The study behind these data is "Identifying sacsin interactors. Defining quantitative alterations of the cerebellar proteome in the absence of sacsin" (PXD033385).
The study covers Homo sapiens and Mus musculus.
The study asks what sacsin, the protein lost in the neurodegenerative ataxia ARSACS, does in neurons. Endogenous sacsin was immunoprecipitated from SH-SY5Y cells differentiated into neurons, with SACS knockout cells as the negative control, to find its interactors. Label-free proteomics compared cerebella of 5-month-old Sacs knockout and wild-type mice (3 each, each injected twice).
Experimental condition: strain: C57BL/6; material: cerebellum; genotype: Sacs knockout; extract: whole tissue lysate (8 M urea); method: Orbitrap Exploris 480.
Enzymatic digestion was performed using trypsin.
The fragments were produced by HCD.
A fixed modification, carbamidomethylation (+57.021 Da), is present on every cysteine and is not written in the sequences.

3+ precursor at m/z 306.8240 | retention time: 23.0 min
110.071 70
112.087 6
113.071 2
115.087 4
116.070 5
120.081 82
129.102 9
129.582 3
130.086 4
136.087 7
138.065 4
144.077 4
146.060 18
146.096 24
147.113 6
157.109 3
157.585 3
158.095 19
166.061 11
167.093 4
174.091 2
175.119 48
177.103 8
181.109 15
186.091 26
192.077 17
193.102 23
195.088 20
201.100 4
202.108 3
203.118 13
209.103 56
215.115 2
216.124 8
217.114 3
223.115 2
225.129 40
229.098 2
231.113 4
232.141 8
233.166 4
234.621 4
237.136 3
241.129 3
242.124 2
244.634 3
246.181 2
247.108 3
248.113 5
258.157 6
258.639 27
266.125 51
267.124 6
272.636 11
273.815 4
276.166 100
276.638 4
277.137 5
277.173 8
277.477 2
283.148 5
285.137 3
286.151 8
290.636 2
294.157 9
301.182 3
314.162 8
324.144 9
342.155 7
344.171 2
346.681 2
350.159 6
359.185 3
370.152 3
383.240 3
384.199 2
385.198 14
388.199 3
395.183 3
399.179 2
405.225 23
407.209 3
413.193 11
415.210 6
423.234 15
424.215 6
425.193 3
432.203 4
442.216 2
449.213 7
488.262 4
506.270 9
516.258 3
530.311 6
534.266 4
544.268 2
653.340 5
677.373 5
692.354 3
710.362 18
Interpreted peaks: nothing assigned
Top candidate: none found